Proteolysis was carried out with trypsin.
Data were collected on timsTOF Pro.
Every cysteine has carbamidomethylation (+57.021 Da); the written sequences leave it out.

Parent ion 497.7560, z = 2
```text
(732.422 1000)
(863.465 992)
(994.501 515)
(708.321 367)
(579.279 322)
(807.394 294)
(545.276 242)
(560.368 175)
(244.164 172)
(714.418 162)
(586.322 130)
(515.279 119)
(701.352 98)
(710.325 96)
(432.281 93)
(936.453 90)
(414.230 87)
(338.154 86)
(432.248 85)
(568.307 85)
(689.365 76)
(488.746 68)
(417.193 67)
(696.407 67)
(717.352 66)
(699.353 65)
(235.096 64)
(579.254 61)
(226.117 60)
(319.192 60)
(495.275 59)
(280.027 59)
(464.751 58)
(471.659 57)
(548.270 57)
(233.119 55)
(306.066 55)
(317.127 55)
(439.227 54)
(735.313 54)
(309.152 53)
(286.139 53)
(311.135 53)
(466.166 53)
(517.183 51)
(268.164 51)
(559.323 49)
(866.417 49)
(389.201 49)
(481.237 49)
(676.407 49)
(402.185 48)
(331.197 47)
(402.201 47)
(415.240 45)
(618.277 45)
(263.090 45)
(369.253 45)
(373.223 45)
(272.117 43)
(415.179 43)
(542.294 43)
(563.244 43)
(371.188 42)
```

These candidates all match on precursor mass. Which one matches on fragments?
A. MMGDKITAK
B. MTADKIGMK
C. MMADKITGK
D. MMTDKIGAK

A, peptide MMGDKITAK.

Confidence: confident, 99%
Labelled peaks: {"235.096": "a2", "263.090": "b2", "319.192": "y3", "414.230": "int GDKI", "432.281": "y4", "488.746": "parent-18(2+)", "560.368": "y5", "714.418": "y7-18", "732.422": "y7", "863.465": "y8", "994.501": "parent"}